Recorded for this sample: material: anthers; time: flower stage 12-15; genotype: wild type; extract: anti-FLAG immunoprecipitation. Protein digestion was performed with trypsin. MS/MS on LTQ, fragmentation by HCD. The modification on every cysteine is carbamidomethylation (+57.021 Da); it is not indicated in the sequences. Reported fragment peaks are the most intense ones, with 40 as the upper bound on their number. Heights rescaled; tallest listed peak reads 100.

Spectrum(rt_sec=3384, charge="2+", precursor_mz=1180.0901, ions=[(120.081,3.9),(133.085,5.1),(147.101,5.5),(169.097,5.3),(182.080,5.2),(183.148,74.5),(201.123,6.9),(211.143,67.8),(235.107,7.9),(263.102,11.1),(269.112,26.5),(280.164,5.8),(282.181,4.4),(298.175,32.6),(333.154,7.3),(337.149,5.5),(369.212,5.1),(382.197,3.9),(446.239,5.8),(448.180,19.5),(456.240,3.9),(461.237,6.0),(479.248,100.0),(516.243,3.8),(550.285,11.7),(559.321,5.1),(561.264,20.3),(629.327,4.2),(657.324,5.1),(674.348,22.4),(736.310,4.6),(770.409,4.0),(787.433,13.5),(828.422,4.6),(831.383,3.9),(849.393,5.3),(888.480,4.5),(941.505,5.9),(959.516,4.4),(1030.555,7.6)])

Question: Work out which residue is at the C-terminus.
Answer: Tyrosine, i.e. Y.

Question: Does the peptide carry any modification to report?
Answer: No modification to report.

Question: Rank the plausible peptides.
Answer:
#1 DFGQILITAASFEELSSAPISY | 0.99

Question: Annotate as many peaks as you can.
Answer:
ion	m/z
immonium F	120.081
internal-AP	169.097
y1+	182.080
internal-PI-CO	183.148
internal-LS	201.123
internal-PI	211.143
a2+	235.107
b2+	263.102
y2+	269.112
internal-PIS-H2O	280.164
internal-API	282.181
internal-PIS	298.175
internal-FGQ	333.154
internal-SAPI	369.212
y3+	382.197
internal-FGQI	446.239
b4+	448.180
y4-H2O+	461.237
y4+	479.248
y5+	550.285
b5+	561.264
b6-NH3+	657.324
b6+	674.348
b7-NH3+	770.409
b7+	787.433
b8+	888.480
b9-H2O+	941.505
b9+	959.516
b10+	1030.555

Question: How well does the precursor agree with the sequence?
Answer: The computed m/z is 1180.0888; the error is therefore +1.1 ppm.

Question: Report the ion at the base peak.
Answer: At m/z 479.248: y4+, corresponding to the last 4 residues (PISY), charge 1+.